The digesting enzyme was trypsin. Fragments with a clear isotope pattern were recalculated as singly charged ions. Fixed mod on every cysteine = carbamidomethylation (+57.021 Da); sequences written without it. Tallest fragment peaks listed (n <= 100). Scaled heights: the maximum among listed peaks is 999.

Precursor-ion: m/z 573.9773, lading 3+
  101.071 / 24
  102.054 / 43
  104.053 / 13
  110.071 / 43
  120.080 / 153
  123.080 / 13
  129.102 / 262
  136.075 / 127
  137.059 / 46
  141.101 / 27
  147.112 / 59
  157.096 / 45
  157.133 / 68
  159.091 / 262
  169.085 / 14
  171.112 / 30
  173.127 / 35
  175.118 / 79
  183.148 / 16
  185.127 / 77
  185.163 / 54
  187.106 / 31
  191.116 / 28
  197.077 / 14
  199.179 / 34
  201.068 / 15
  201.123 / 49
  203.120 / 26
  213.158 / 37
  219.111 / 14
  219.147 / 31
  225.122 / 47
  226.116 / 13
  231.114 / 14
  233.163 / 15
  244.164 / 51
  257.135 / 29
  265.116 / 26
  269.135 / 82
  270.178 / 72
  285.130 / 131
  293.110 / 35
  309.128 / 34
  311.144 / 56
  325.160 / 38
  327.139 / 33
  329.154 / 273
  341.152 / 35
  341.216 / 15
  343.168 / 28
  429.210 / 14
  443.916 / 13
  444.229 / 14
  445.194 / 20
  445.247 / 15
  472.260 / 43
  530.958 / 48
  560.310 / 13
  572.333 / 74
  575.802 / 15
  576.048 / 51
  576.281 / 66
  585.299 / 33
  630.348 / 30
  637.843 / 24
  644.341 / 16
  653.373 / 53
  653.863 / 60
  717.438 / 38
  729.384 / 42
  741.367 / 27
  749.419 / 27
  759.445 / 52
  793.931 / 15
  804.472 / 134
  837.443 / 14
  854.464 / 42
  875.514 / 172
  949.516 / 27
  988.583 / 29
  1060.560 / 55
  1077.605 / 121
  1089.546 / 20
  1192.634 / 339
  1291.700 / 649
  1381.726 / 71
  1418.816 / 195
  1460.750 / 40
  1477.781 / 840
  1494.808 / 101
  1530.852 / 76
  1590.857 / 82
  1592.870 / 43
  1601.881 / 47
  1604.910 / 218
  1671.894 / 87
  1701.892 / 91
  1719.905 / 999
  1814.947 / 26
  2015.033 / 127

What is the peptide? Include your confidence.
[Acetyl]-SLWVDKYRPSSLAR (confidence 99%)

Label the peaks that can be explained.
102.054 -> a1, 136.075 -> imm Y, 159.091 -> imm W, 175.118 -> y1, 225.122 -> b2-H2O, 429.210 -> b3, 530.958 -> y13(3+), 585.299 -> b9-H2O(2+), 630.348 -> y6, 637.843 -> y11-NH3(2+), 949.516 -> y8, 1077.605 -> y9, 1192.634 -> y10, 1291.700 -> y11, 1460.750 -> y12-NH3, 1477.781 -> y12, 1590.857 -> y13, 1719.905 -> precursor